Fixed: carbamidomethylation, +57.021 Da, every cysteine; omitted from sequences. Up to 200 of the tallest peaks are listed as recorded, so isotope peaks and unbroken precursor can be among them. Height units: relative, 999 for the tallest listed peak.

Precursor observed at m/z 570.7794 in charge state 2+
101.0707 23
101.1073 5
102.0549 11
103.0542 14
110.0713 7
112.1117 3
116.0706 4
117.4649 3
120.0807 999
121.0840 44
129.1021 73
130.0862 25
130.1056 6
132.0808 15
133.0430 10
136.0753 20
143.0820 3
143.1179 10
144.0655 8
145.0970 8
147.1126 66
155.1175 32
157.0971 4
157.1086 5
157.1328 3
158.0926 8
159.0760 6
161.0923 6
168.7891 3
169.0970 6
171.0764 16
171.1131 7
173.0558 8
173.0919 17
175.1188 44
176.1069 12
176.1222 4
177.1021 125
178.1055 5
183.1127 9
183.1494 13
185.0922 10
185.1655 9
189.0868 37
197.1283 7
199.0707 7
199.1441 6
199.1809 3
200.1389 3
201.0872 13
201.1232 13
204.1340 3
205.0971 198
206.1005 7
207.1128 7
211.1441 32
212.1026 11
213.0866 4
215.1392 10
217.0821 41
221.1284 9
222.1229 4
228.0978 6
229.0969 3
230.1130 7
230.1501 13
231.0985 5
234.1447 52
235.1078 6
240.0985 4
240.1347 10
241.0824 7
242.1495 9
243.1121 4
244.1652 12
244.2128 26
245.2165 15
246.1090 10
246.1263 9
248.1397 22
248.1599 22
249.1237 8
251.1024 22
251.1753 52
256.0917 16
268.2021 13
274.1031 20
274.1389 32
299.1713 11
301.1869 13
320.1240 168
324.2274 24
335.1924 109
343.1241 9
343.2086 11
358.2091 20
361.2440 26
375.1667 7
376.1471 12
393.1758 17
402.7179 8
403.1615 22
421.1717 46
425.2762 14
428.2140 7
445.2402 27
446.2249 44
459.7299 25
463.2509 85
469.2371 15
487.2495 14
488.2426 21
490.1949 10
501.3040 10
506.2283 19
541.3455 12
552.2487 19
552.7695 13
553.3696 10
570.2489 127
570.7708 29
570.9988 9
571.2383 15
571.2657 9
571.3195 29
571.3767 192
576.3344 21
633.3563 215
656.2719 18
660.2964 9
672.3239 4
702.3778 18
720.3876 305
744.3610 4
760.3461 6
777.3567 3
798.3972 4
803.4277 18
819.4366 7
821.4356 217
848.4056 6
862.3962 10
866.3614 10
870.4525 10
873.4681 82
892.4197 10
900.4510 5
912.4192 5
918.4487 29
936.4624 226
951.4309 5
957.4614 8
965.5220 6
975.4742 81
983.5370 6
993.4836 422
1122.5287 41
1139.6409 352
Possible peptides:
- FGDTSGIQTSK (0.99)
Mass error: -1.4 ppm
Residues whose order the peaks leave open: none
Identified fragments: 120.0807 imm F, 993.4836 y10, 720.3876 y7, 936.4624 y9, 821.4356 y8, 633.3563 y6, 205.0971 b2, 320.1240 b3, 177.1021 a2, 335.1924 y3, 463.2509 y4, 975.4742 y10-H2O, 129.1021 y1-H2O, 147.1126 y1, 234.1447 y2, 421.1717 b4, 121.0840 imm F iso1, 446.2249 y4-NH3, 217.0821 int. DT, 189.0868 int. TS, 918.4487 y9-H2O, 445.2402 y4-H2O, 130.0862 y1-NH3, 459.7299 y9-H2O++, 101.0707 imm Q, 403.1615 b4-H2O, 488.2426 y10-H2O++, 576.3344 y5, 274.1031 int. GDT, 702.3778 y7-H2O, 803.4277 y8-H2O, 393.1758 a4, 256.0917 int. GDT-H2O, 171.0764 int. TS-H2O, 299.1713 int. GIQ, 212.1026 int. QT-H2O, 490.1949 b5-H2O, 143.1179 int. GI-CO, 246.1090 int. TSG, 242.1495 int. IQ, 660.2964 b7-H2O, 173.0558 int. GD, 171.1131 int. GI, 206.1005 b2 iso1, 230.1130 int. QT, 199.0707 int. DT-H2O, 228.0978 int. TSG-H2O, 130.1056 y1-H2O iso1, 161.0923 int. TS-CO, 101.1073 imm K, 178.1055 a2 iso1

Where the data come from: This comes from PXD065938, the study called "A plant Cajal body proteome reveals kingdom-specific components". Sample: Nicotiana benthamiana. Sample conditions: material: leaf nuclear fractions and isolated Cajal bodies; extract: fluorescence-activated sorted nuclei and particles, crosslink reversed; method: label-free, Orbitrap Exploris 480, top20 HCD; pooled peak list. Enzyme: trypsin. Processing: isotope clusters collapsed and converted to charge 1; other peaks left as measured.